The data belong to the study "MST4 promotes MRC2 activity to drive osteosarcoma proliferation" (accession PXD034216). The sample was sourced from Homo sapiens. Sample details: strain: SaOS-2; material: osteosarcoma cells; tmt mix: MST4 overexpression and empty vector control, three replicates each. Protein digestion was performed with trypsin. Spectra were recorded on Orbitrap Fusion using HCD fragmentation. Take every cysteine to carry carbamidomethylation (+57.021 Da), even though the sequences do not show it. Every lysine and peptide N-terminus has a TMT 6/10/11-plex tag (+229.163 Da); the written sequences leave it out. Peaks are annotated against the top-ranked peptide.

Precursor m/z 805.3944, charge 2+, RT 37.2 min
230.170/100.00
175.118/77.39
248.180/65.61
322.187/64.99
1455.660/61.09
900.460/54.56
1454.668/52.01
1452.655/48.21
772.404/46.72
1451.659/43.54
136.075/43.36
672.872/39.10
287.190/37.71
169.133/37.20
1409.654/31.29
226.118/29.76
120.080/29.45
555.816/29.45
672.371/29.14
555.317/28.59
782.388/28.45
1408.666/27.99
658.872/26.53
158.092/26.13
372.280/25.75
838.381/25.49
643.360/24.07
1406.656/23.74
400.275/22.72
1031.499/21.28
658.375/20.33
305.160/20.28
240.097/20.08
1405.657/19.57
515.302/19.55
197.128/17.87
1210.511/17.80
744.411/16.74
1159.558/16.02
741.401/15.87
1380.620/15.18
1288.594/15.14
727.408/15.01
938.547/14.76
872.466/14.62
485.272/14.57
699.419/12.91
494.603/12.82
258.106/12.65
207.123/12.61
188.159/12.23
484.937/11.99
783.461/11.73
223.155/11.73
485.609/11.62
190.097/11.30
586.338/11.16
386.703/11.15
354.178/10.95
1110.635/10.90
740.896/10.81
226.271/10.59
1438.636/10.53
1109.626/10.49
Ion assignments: 175.118 [y1 +R]; 322.187 [y2 +F]; 838.381 [y6]; 1210.511 [y9 +S(+27.99)QE]; 287.190 [b1 +G]; 400.275 [b2 +I]; 515.302 [b3 +S(+27.99)]; 643.360 [b4 +Q]; 772.404 [b5 +E]; 900.460 [b6 +Q]; 1031.499 [b7 +M]; 1159.558 [b8 +Q]; 1288.594 [b9 +E]; 158.092 [y1-NH3]; 305.160 [y2-NH3]; 372.280 [a2]; 744.411 [a5]; 872.466 [a6]; 120.080 [imm. F]; 230.170 [tag ion]
Match: GIS(+27.99)QEQMQEFR (good)
Error: -1.6 ppm | Intensity explained: 40% | Bond coverage: 10 of 10 | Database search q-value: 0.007 | Protein match: Alpha-actinin-4 (ACTN4, O43707) | Protein positions: 761-771 | Taxon: Homo sapiens | Precursor neutral mass: 1608.774 Da